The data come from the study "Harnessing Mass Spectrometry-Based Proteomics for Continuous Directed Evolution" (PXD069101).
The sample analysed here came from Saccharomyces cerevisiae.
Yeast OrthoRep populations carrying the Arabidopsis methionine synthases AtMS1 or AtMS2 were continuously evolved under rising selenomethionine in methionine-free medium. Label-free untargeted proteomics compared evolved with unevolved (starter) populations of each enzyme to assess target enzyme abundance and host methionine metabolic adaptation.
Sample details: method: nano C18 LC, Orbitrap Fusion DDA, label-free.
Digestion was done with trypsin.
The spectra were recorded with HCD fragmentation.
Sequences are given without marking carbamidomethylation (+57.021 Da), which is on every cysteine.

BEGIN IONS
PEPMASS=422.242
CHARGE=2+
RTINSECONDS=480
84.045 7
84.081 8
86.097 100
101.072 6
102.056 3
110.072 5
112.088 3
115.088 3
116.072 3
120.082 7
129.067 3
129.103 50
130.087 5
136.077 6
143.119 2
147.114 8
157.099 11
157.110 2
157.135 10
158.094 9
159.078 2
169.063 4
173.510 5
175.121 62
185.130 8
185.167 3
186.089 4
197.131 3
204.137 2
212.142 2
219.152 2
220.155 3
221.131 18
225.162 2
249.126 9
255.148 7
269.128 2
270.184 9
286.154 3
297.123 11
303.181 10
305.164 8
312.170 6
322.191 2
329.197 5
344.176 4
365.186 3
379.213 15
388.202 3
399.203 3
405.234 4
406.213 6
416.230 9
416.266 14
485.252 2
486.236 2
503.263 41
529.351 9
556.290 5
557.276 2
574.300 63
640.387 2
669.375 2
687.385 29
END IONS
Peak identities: 175.12 (y1), 329.20 (y3), 416.23 (y4), 503.26 (y5), 574.30 (y6), 687.39 (y7), 157.10 (b2), 270.18 (b3), 157.11 (y1-H2O), 158.09 (y1-NH3), 255.15 (y2-NH3), 312.17 (y3-NH3), 399.20 (y4-NH3), 485.25 (y5-H2O), 486.24 (y5-NH3), 556.29 (y6-H2O), 557.28 (y6-NH3), 669.38 (y7-H2O), 129.10 (a2), 157.14 (internal IA-CO), 159.08 (internal AS), 185.13 (internal IA), 86.10 (imm(L/I)), 112.09 (imm(R-NH3))
Potential peptides: {"GVIASSGPR": "very high, 99%"}
Mods: none; Formula: C35H62N12O12; Backbone bonds with an ion: 6 of 8; Species: Saccharomyces cerevisiae; Neutral mass: 842.469 Da